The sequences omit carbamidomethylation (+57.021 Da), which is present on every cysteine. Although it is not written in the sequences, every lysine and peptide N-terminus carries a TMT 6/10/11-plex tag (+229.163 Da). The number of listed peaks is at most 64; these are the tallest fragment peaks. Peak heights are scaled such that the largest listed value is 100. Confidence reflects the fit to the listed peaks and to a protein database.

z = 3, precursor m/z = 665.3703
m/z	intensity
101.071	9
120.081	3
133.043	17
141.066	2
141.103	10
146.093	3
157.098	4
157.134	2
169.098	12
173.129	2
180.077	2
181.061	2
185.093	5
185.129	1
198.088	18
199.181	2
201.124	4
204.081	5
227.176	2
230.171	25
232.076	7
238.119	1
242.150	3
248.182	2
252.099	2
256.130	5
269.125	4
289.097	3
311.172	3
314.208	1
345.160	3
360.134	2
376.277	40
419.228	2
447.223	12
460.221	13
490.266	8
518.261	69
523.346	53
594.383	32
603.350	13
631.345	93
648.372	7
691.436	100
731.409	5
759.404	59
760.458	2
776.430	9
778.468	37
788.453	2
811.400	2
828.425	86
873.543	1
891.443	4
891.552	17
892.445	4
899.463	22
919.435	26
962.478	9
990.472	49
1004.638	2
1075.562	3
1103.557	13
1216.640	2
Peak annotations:
- y1, 376.277
- y2, 523.346
- y3, 594.383
- y4, 691.436
- y5, 778.468
- y6, 891.552
- y7, 1004.638
- b2, 447.223
- b3, 518.261
- b4, 631.345
- b5, 759.404
- b6, 919.435
- b7, 990.472
- b8, 1103.557
- b9, 1216.640
- y5-H2O, 760.458
- y6-H2O, 873.543
- a2, 419.228
- a3, 490.266
- a4, 603.350
- a5, 731.409
- a6, 891.443
- a7, 962.478
- a8, 1075.562
- PA-CO internal, 141.103
- SP-CO internal, 157.098
- AL-CO internal, 157.134
- PA internal, 169.098
- LS-CO internal, 173.129
- SP internal, 185.093
- AL internal, 185.129
- IL-CO internal, 199.181
- LS internal, 201.124
- CA-CO internal, 204.081
- IL internal, 227.176
- CA internal, 232.076
- SPA-H2O internal, 238.119
- LQ internal, 242.150
- SPA internal, 256.130
- QC internal, 289.097
- ILS internal, 314.208
- CAL internal, 345.160
- QCA internal, 360.134
- Q immonium, 101.071
- F immonium, 120.081
- C(cam) immonium, 133.043
- tag ion, 230.171
Likeliest peptide: GCALQCAILSPAFK [very strong, 99%]
Modifications: only the fixed ones; Calculated mass: 1993.0895 Da; Precursor error: -0.2 ppm; Intensity explained: 81%; Bond coverage: 12 of 13; Precursor neutral mass: 1993.089 Da

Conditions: Sample source (organism): Homo sapiens. Experimental condition: strain: iPSC line with NKX2-1 GFP and SFTPC tdTomato reporters; material: iPSC-derived alveolar epithelial type 2 cells; genotype: doxycycline-inducible KRAS G12D in AAVS1; extract: whole proteome; tmt mix: doxycycline vs vehicle. Proteins were proteolysed with trypsin. Source instrument: Q Exactive HF-X. Fragments with a clear isotope pattern were recalculated as singly charged ions.